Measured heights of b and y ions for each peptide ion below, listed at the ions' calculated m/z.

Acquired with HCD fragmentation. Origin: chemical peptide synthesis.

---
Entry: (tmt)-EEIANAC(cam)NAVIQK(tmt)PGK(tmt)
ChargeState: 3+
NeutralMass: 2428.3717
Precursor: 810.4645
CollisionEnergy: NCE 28
productMz: [530.350,950.522,564.879,1128.750,508.337,857.457,887.608,488.255,1015.666,601.339,786.419,915.027,672.377,444.308,359.213,971.569,1202.567,614.413,879.508,786.968,822.487,1301.636,376.276,649.932,1036.090,1017.487,706.953,1414.720,1131.530,1227.819,433.297,1542.778]
h: [100.0,77.0,25.0,19.0,17.0,17.0,17.0,16.0,16.0,15.0,15.0,15.0,13.0,12.0,11.0,11.0,11.0,10.0,10.0,8.0,8.0,8.0,7.0,7.0,7.0,6.0,5.0,5.0,4.0,4.0,3.0,2.0]
annotation: ["y(3)","b(13)^2+","y(6)^2+","y(6)","y(5)^2+","b(6)","y(4)","b(2)","y(5)","b(3)","b(5)","y(13)^2+","b(4)","y(4)^2+","b(1)","y(14)^2+","b(9)","y(7)^2+","y(12)^2+","y(10)^2+","y(11)^2+","b(10)","y(1)","y(8)^2+","y(15)^2+","b(7)","y(9)^2+","b(11)","b(8)","y(7)","y(2)","b(12)"]

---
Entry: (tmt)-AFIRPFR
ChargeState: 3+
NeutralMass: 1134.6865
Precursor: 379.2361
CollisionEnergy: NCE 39
productMz: [448.276,419.240,301.207,175.119,322.187,359.234,561.360,418.250,210.124,407.760,344.716,288.174]
h: [100.0,94.0,66.0,64.0,22.0,19.0,19.0,16.0,9.0,8.0,6.0,3.0]
annotation: ["b(2)","y(3)","b(1)","y(1)","y(2)","b(4)^2+","b(3)","y(6)^2+","y(3)^2+","b(5)^2+","y(5)^2+","y(4)^2+"]

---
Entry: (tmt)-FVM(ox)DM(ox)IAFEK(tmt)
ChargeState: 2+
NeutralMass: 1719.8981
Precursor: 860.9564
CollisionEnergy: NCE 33
productMz: [377.239,376.276,476.307,723.424,652.387,505.318,738.369,836.508,983.543,623.342,885.405,1098.570,998.489,1069.526,1245.606,1344.674]
h: [100.0,87.0,70.0,44.0,41.0,35.0,35.0,18.0,12.0,10.0,5.0,5.0,3.0,3.0,2.0,1.0]
annotation: ["b(1)","y(1)","b(2)","y(4)","y(3)","y(2)","b(4)","y(5)","y(6)","b(3)","b(5)","y(7)","b(6)","b(7)","y(8)","y(9)"]

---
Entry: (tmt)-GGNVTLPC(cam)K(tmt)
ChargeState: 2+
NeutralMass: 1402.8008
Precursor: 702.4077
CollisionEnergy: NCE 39
productMz: [633.359,658.372,771.456,458.256,557.324,376.276,746.443,847.491,536.306,287.192,344.213,946.559,1117.624,1028.540,868.509]
h: [100.0,53.0,43.0,25.0,25.0,21.0,15.0,15.0,8.0,6.0,5.0,3.0,3.0,2.0,1.0]
annotation: ["y(3)","b(5)","b(6)","b(3)","b(4)","y(1)","y(4)","y(5)","y(2)","b(1)","b(2)","y(6)","y(8)","b(8)","b(7)"]

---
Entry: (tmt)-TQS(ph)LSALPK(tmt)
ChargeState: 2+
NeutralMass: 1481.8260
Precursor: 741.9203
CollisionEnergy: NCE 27
productMz: [473.328,1010.512,744.482,857.566,586.413,657.450,459.276,331.218,376.276,897.428,826.391,739.359,1024.564,626.275]
h: [100.0,27.0,25.0,23.0,17.0,14.0,12.0,7.0,7.0,6.0,5.0,4.0,3.0,2.0]
annotation: ["y(2)","b(7)","y(5)","y(6)","y(3)","y(4)","b(2)","b(1)","y(1)","b(6)","b(5)","b(4)","y(7)","b(3)"]